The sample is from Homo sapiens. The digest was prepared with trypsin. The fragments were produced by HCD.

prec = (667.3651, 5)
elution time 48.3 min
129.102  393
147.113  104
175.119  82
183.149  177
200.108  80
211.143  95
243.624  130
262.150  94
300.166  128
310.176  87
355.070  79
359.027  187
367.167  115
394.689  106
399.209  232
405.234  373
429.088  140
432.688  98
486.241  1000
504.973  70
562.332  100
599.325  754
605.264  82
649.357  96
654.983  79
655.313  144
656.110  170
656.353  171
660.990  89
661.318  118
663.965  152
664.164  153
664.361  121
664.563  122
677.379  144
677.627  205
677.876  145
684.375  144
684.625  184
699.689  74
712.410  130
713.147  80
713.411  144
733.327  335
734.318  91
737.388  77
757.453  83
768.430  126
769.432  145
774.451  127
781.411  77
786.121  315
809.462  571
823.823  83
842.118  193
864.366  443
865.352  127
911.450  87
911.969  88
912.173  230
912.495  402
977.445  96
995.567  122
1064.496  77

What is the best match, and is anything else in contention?
MSRTEQMISIQKKMEFKIKSVPIISHSR (99%)

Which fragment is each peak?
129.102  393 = unassigned
147.113  104 = unassigned
175.119  82 = y1+
183.149  177 = int PI-CO
200.108  80 = y3++
211.143  95 = int PI
243.624  130 = y4++
262.150  94 = y2+
300.166  128 = y5++
310.176  87 = unassigned
355.070  79 = unassigned
359.027  187 = unassigned
367.167  115 = b6++
394.689  106 = unassigned
399.209  232 = y3+
405.234  373 = y7++
429.088  140 = unassigned
432.688  98 = b7++
486.241  1000 = y4+
504.973  70 = unassigned
562.332  100 = y10++
599.325  754 = y5+
605.264  82 = b5+
649.357  96 = unassigned
654.983  79 = unassigned
655.313  144 = unassigned
656.110  170 = unassigned
656.353  171 = unassigned
660.990  89 = unassigned
661.318  118 = unassigned
663.965  152 = parent-NH3^5
664.164  153 = parent-NH3^5 iso1
664.361  121 = parent-NH3^5 iso2
664.563  122 = parent-NH3^5 iso3
677.379  144 = unassigned
677.627  205 = unassigned
677.876  145 = unassigned
684.375  144 = unassigned
684.625  184 = unassigned
699.689  74 = b17+++
712.410  130 = y6+
713.147  80 = unassigned
713.411  144 = unassigned
733.327  335 = b6+
734.318  91 = unassigned
737.388  77 = b18+++
757.453  83 = unassigned
768.430  126 = unassigned
769.432  145 = unassigned
774.451  127 = unassigned
781.411  77 = b13++
786.121  315 = y20+++
809.462  571 = y7+
823.823  83 = y21+++
842.118  193 = b21+++
864.366  443 = b7+
865.352  127 = unassigned
911.450  87 = b15++
911.969  88 = unassigned
912.173  230 = unassigned
912.495  402 = unassigned
977.445  96 = b8+
995.567  122 = y9+
1064.496  77 = unassigned